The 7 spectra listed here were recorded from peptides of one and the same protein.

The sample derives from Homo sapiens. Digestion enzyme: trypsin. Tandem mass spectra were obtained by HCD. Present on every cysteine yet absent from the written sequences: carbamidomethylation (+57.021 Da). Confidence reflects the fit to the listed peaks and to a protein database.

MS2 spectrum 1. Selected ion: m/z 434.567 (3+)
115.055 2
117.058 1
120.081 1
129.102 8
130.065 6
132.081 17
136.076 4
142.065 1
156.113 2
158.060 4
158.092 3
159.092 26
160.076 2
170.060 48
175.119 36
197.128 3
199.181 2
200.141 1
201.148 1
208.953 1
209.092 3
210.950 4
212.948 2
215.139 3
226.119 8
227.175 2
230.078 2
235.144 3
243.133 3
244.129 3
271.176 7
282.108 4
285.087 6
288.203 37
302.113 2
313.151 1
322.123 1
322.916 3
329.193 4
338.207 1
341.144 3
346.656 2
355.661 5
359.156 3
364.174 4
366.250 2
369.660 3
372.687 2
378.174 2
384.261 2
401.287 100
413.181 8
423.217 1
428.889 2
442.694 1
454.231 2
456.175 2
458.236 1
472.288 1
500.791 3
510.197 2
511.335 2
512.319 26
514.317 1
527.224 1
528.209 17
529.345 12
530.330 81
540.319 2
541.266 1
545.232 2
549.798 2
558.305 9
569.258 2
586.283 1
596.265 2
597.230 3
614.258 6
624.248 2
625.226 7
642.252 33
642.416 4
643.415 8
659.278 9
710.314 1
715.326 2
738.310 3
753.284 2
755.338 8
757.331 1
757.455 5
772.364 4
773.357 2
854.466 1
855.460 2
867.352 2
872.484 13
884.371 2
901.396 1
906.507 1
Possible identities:
* WDKDNLQ[Deamidated]ILR (99%)
Matched peaks: 175.119 is y1, 288.203 is y2, 401.287 is y3, 201.148 is y3^2, 530.330 is y4, 643.415 is y5, 757.455 is y6, 872.484 is y7, 500.791 is y8^2, 558.305 is y9^2, 302.113 is b2, 545.232 is b4, 659.278 is b5, 772.364 is b6, 901.396 is b7, 158.092 is y1-NH3, 271.176 is y2-NH3, 384.261 is y3-NH3, 512.319 is y4-H2O, 854.466 is y7-H2O, 855.460 is y7-NH3, 549.798 is y9-NH3^2, 413.181 is b3-NH3, 527.224 is b4-H2O, 528.209 is b4-NH3, 642.252 is b5-NH3, 755.338 is b6-NH3, 378.174 is b6-NH3^2, 884.371 is b7-NH3, 442.694 is b7-NH3^2, 428.889 is precursor-NH3^3, 199.181 is internal IL-CO, 215.139 is internal LQ[Deamidated]-CO, 227.175 is internal IL, 230.078 is internal DN, 243.133 is internal LQ[Deamidated], 244.129 is internal DK, 359.156 is internal DKD, 159.092 is imm(W)

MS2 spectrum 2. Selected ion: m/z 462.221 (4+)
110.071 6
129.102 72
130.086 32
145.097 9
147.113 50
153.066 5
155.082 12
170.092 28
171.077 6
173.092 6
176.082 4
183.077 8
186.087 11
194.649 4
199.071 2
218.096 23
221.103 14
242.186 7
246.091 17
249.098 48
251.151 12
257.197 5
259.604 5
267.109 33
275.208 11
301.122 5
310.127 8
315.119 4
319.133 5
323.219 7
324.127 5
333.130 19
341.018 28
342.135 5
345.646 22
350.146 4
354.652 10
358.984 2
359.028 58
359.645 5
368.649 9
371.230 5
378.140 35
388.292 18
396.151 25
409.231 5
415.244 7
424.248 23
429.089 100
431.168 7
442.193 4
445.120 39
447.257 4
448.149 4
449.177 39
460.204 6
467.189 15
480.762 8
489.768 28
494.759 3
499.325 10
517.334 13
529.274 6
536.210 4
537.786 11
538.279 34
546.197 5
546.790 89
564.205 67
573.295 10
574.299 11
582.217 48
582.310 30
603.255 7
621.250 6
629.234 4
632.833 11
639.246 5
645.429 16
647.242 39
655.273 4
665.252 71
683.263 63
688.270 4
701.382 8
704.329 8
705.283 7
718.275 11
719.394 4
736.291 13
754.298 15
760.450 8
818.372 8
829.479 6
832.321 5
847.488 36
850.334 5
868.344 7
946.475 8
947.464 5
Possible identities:
* EHEADTANMSDKELKK (99%)
Matched peaks: 147.113 is y1, 275.208 is y2, 388.292 is y3, 194.649 is y3^2, 517.334 is y4, 645.429 is y5, 323.219 is y5^2, 760.450 is y6, 847.488 is y7, 424.248 is y7^2, 489.768 is y8^2, 546.790 is y9^2, 582.310 is y10^2, 632.833 is y11^2, 267.109 is b2, 396.151 is b3, 467.189 is b4, 582.217 is b5, 683.263 is b6, 342.135 is b6^2, 754.298 is b7, 868.344 is b8, 129.102 is y1-H2O, 130.086 is y1-NH3, 257.197 is y2-H2O, 499.325 is y4-H2O, 829.479 is y7-H2O, 415.244 is y7-H2O^2, 480.762 is y8-H2O^2, 537.786 is y9-H2O^2, 538.279 is y9-NH3^2, 249.098 is b2-H2O, 378.140 is b3-H2O, 449.177 is b4-H2O, 564.205 is b5-H2O, 665.252 is b6-H2O, 333.130 is b6-H2O^2, 736.291 is b7-H2O, 368.649 is b7-H2O^2, 850.334 is b8-H2O, 145.097 is internal TA-CO, 155.082 is internal TA-H2O, 173.092 is internal TA, 186.087 is internal AN, 218.096 is internal NM-CO, 242.186 is internal LK, 246.091 is internal NM, 371.230 is internal KEL, 448.149 is internal NMSD, 460.204 is internal SDKE, 110.071 is imm(H)

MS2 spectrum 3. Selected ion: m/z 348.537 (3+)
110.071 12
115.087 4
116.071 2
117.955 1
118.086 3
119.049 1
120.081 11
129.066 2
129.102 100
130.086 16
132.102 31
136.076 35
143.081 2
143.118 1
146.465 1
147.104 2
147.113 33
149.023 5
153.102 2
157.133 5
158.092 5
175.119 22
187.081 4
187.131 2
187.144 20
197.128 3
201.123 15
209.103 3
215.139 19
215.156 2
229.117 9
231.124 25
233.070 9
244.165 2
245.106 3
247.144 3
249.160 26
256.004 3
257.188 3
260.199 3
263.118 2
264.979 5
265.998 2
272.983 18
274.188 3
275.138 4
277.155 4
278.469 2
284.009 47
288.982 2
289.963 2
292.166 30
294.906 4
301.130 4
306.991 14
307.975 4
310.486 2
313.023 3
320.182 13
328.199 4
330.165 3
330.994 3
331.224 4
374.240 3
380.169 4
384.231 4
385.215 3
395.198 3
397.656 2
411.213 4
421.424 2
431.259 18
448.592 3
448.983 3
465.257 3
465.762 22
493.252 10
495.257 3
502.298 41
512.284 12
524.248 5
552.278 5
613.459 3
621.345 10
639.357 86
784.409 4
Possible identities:
* IYKHAGNIK (99%)
Matched peaks: 147.113 is y1, 260.199 is y2, 374.240 is y3, 431.259 is y4, 502.298 is y5, 639.357 is y6, 320.182 is y6^2, 384.231 is y7^2, 465.762 is y8^2, 277.155 is b2, 784.409 is b7, 129.102 is y1-H2O, 130.086 is y1-NH3, 249.160 is a2, 380.169 is internal HAGN, 110.071 is imm(H), 136.076 is imm(Y)

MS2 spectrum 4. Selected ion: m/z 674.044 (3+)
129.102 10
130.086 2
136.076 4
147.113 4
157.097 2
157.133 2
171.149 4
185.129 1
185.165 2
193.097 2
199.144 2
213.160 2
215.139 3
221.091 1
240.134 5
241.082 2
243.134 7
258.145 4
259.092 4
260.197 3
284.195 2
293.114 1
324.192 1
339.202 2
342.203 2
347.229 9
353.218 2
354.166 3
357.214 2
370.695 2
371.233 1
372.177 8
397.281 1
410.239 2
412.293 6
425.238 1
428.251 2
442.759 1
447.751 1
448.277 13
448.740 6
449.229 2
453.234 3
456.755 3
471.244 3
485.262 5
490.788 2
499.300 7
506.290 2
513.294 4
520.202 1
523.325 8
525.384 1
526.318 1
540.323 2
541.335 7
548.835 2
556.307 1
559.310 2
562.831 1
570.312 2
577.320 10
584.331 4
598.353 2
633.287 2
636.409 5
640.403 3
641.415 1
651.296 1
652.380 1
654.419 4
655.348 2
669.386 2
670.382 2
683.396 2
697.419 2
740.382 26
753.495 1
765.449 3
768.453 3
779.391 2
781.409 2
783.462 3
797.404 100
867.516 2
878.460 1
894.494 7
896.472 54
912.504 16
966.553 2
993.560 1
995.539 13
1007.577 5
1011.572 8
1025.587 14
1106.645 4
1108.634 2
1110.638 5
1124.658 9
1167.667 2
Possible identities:
* EKVAIIEELVVGYETSLK (99%)
Matched peaks: 147.113 is y1, 260.197 is y2, 347.229 is y3, 448.277 is y4, 577.320 is y5, 740.382 is y6, 370.695 is y6^2, 797.404 is y7, 896.472 is y8, 448.740 is y8^2, 995.539 is y9, 1108.634 is y10, 258.145 is b2, 357.214 is b3, 428.251 is b4, 541.335 is b5, 654.419 is b6, 783.462 is b7, 912.504 is b8, 456.755 is b8^2, 1025.587 is b9, 513.294 is b9^2, 1124.658 is b10, 562.831 is b10^2, 129.102 is y1-H2O, 130.086 is y1-NH3, 559.310 is y5-H2O, 779.391 is y7-H2O, 878.460 is y8-H2O, 240.134 is b2-H2O, 339.202 is b3-H2O, 410.239 is b4-H2O, 523.325 is b5-H2O, 636.409 is b6-H2O, 765.449 is b7-H2O, 894.494 is b8-H2O, 447.751 is b8-H2O^2, 1007.577 is b9-H2O, 1106.645 is b10-H2O, 157.097 is internal VG, 157.133 is internal AI-CO, 171.149 is internal VV-CO, 185.129 is internal AI, 185.165 is internal LV-CO, 193.097 is internal GY-CO, 199.144 is internal VV, 213.160 is internal LV, 215.139 is internal IE-CO, 221.091 is internal GY, 241.082 is internal EE-H2O, 243.134 is internal IE, 259.092 is internal EE, 284.195 is internal VAI, 293.114 is internal YE, 324.192 is internal ELV-H2O, 342.203 is internal ELV, 354.166 is internal IEE-H2O, 372.177 is internal IEE, 397.281 is internal VAII, 412.293 is internal KVAI, 471.244 is internal EELV, 485.262 is internal IIEE, 136.076 is imm(Y)

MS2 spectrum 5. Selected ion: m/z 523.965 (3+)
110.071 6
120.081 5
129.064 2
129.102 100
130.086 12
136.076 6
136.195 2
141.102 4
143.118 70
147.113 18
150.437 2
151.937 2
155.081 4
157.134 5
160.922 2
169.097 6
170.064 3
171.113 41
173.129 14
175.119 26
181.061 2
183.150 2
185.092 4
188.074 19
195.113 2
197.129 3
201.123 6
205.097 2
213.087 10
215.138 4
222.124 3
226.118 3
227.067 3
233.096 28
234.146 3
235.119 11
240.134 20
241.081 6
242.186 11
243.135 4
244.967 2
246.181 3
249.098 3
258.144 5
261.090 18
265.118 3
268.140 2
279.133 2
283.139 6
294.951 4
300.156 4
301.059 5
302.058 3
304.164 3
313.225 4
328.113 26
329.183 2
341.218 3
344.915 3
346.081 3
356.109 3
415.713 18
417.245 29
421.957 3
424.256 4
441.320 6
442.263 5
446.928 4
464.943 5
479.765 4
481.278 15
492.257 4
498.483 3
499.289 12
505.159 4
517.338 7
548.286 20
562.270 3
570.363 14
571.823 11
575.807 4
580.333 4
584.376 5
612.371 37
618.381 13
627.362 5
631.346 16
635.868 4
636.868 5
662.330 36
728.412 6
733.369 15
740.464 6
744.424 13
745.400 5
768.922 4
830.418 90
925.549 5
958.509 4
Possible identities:
* GLEKALKPANMLER (99%)
Matched peaks: 175.119 is y1, 304.164 is y2, 417.245 is y3, 548.286 is y4, 662.330 is y5, 733.369 is y6, 830.418 is y7, 415.713 is y7^2, 958.509 is y8, 479.765 is y8^2, 571.823 is y10^2, 635.868 is y11^2, 171.113 is b2, 300.156 is b3, 499.289 is b5, 612.371 is b6, 740.464 is b7, 481.278 is b5-H2O, 143.118 is a2, 584.376 is a6, 141.102 is internal PA-CO, 169.097 is internal PA, 215.138 is internal LE-CO, 240.134 is internal EK-H2O, 242.186 is internal LK, 243.135 is internal LE, 258.144 is internal EK, 283.139 is internal PAN, 313.225 is internal KAL, 329.183 is internal EKA, 441.320 is internal KALK, 442.263 is internal LEKA

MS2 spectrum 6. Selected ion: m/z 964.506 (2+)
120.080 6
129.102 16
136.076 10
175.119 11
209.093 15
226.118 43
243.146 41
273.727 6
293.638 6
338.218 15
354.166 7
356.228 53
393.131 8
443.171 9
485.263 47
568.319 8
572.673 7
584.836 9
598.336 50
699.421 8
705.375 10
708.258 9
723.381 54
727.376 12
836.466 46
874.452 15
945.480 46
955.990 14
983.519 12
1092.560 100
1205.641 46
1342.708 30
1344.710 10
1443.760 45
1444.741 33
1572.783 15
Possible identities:
* NKIETHLFAFEIYFR (99%)
Matched peaks: 175.119 is y1, 598.336 is y4, 727.376 is y5, 874.452 is y6, 945.480 is y7, 1092.560 is y8, 1205.641 is y9, 1342.708 is y10, 1572.783 is y12, 243.146 is b2, 356.228 is b3, 485.263 is b4, 723.381 is b6, 836.466 is b7, 983.519 is b8, 1443.760 is b12, 226.118 is b2-NH3, 338.218 is b3-H2O, 568.319 is b5-H2O, 705.375 is b6-H2O, 955.990 is precursor-NH3^2, 120.080 is imm(F), 136.076 is imm(Y)

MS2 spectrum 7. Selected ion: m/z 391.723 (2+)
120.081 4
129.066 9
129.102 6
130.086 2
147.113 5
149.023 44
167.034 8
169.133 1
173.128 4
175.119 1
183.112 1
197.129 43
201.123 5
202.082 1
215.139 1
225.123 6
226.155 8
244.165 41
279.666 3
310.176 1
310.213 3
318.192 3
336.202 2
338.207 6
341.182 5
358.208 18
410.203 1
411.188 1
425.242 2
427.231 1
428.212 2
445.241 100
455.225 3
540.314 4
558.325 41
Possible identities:
* [Gln->pyro-Glu]-QILSNPK (99%)
Matched peaks: 147.113 is y1, 244.165 is y2, 358.208 is y3, 445.241 is y4, 558.325 is y5, 279.666 is y5^2, 225.123 is b2, 338.207 is b3, 425.242 is b4, 129.102 is y1-H2O, 130.086 is y1-NH3, 226.155 is y2-H2O, 341.182 is y3-NH3, 427.231 is y4-H2O, 428.212 is y4-NH3, 540.314 is y5-H2O, 197.129 is a2, 310.213 is a3, 173.128 is internal LS-CO, 183.112 is internal LS-H2O, 201.123 is internal LS, 202.082 is internal SN

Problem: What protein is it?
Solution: N-alpha-acetyltransferase 15, NatA auxiliary subunit (NAA15, Q9BXJ9).

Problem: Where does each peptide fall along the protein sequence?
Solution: QILSNPK (35-41), WDKDNLQILR (109-118), GLEKALKPANMLER (263-276), EKVAIIEELVVGYETSLK (337-354), IYKHAGNIK (417-425), EHEADTANMSDKELKK (579-594), NKIETHLFAFEIYFR (670-684).

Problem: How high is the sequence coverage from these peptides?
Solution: In residues: 89 of 866, or 10%.